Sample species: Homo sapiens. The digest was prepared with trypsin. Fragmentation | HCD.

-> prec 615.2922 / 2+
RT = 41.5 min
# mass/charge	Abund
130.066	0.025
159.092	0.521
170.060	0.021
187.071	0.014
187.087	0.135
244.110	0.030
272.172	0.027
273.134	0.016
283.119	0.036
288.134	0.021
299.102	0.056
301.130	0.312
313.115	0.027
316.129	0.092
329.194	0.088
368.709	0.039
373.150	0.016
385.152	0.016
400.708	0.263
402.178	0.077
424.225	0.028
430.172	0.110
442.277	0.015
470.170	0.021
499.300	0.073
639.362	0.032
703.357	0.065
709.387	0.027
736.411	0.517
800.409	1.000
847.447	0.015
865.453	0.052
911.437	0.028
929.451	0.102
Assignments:
272.172: y2
329.194: y3
442.277: y4
499.300: y5
703.357: y7
800.409: y8
400.708: y8 2+
929.451: y9
301.130: b3
430.172: b4
639.362: y7-CH4SO
736.411: y8-CH4SO
368.709: y8-CH4SO 2+
865.453: y9-CH4SO
911.437: y9-H2O
283.119: b3-H2O
273.134: a3
402.178: a4
244.110: int GW
288.134: int WE-CO
316.129: int WE
373.150: int GWE
159.092: imm(W)
Putative IDs:
1. GGWEPGM(ox)GLGPR 99%
Formula: C53H80N16O16S; Error: +3.2 ppm; Bonds covered: 7 of 11; Precursor neutral mass: 1228.570 Da; Order not fixed by the main ion series: G1-W3, G6-M7, P11-R12